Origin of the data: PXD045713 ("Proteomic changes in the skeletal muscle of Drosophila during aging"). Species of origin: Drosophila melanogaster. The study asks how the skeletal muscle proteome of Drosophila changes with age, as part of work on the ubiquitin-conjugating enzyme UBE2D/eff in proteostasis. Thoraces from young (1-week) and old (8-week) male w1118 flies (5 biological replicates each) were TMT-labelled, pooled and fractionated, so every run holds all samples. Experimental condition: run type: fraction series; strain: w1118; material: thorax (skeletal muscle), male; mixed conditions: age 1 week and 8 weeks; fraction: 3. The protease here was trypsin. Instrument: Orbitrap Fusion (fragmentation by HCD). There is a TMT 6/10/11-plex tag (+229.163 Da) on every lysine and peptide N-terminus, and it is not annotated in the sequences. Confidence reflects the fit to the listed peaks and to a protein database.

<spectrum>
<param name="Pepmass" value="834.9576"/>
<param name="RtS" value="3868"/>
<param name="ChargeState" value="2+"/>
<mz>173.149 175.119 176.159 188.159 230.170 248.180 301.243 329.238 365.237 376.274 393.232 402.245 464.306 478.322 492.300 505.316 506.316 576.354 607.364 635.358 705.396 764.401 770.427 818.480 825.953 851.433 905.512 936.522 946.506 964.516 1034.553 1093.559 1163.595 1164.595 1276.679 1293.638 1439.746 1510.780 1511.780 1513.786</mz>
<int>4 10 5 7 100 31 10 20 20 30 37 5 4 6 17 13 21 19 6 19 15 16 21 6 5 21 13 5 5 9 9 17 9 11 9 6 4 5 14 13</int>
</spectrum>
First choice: YLEESIEAEK [99%]
Modified residues: only the fixed ones; Precursor mass error: -1.0 ppm; Explained intensity: 71%; Observed mass: 1667.901 Da; Order taken from the database: none
Fragment annotation: cleaved tag at 230.170, a_1+ at 365.237, y_1+ at 376.274, b_1+ at 393.232, a_2+ at 478.322, y_2+ at 505.316, b_2+ at 506.316, y_3+ at 576.354, a_3+ at 607.364, b_3+ at 635.358, y_4+ at 705.396, b_4+ at 764.401, y_5+ at 818.480, parent-H2O++ at 825.953, b_5+ at 851.433, y_6+ at 905.512, a_6+ at 936.522, b_6-H2O+ at 946.506, b_6+ at 964.516, y_7+ at 1034.553, b_7+ at 1093.559, y_8+ at 1163.595, b_8+ at 1164.595, y_9+ at 1276.679, b_9+ at 1293.638